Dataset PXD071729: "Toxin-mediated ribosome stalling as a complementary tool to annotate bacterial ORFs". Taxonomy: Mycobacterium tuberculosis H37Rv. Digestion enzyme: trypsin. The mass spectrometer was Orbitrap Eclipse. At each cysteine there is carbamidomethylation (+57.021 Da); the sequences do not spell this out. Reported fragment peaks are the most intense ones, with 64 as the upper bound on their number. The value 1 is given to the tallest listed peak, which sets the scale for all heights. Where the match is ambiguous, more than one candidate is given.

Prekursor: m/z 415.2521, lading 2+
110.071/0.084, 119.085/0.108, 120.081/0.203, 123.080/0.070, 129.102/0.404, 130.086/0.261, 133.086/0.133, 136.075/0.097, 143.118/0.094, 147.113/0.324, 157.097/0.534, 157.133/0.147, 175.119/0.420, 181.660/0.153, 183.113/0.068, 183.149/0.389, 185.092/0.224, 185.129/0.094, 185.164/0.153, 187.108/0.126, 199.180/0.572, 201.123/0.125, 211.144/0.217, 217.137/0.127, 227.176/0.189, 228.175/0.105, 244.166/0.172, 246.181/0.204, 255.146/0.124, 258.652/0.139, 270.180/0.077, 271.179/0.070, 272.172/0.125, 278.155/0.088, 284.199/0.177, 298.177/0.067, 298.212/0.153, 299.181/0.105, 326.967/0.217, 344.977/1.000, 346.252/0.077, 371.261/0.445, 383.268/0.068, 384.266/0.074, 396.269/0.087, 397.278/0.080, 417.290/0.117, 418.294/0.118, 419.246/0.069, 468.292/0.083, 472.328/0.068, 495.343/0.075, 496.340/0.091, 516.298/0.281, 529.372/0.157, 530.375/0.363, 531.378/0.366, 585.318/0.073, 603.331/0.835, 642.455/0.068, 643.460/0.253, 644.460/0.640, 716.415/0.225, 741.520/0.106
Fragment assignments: 175.119 y1, 419.246 y3, 516.298 y4, 258.652 y4++, 603.331 y5, 716.415 y6, 227.176 b2, 271.179 y2-NH3, 585.318 y5-H2O, 199.180 a2, 298.177 int LSP
Top hit: LLSPMLR
Estimated confidence: confident, 99%
Mods: none
Calculated monoisotopic mass: 828.4891 Da
Precursor error: +0.6 ppm
Share of listed intensity explained: 23%
Bonds covered: 5 of 6
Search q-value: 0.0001
Organism: Mycobacterium tuberculosis
Residues whose order the peaks leave open: M5-L6